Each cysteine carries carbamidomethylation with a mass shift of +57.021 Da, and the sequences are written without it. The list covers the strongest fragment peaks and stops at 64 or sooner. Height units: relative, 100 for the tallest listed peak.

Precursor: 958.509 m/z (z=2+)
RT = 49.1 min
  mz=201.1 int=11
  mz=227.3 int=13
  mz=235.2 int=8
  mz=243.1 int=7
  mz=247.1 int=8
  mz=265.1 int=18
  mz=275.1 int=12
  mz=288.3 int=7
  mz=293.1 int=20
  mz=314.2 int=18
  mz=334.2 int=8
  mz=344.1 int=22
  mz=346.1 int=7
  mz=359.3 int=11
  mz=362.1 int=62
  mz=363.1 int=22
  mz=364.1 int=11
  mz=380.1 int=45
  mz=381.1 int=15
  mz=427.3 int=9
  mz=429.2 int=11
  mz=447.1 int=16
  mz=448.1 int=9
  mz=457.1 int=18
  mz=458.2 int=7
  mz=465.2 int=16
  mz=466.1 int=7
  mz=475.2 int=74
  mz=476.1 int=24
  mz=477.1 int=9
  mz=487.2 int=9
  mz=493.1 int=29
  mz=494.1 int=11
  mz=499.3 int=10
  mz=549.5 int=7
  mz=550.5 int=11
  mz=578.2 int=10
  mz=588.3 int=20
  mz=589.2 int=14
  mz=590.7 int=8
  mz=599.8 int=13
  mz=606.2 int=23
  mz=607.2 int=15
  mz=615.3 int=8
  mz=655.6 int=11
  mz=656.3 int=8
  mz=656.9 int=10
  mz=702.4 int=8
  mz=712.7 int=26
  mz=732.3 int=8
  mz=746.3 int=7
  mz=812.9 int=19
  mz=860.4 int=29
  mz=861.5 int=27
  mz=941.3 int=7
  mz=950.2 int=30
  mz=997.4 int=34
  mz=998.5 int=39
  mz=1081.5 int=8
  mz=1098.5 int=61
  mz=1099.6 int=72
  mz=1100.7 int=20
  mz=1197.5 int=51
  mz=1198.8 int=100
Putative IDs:
1. EYSIIIVTHNMQQALR	99%
Modified residues: none | Elemental formula: C84H138N24O25S | Theoretical neutral mass: 1914.9986 Da | Explained intensity: 51% | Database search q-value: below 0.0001 | From protein: Phosphate import ATP-binding protein PstB 2 (pstB2, P46341) | Residues: 214-229 | Precursor neutral mass: 1915.003 Da | Order taken from the database: E1-Y2, L15-R16
Assigned peaks: {"288.3": "y2", "359.3": "y3", "487.2": "y4", "615.3": "y5", "746.3": "y6", "860.4": "y7", "997.4": "y8", "499.3": "y8²⁺", "1098.5": "y9", "1197.5": "y10", "656.3": "y11²⁺", "293.1": "b2", "380.1": "b3", "493.1": "b4", "606.2": "b5", "1081.5": "y9-NH3", "275.1": "b2-H2O", "362.1": "b3-H2O", "475.2": "b4-H2O", "588.3": "b5-H2O", "702.4": "b6-NH3", "265.1": "a2", "465.2": "a4", "578.2": "a5", "363.1": "b3-H2O 13C", "381.1": "b3 13C", "476.1": "b4-H2O 13C", "494.1": "b4 13C"}

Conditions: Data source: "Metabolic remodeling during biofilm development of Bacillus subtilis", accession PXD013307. Origin (species): Bacillus subtilis subsp. subtilis NCIB 3610 = ATCC 6051 = DSM 10. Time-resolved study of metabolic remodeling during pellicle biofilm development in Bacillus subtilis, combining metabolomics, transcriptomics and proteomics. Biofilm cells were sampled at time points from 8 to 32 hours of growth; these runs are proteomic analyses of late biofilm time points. Conditions of this sample: strain: NCIB 3610; material: pellicle biofilm cells; time: 32 h. Protease for the digest: trypsin. Tandem mass spectra were obtained by HCD. Fragment masses are of low resolution, good to about 0.5 m/z.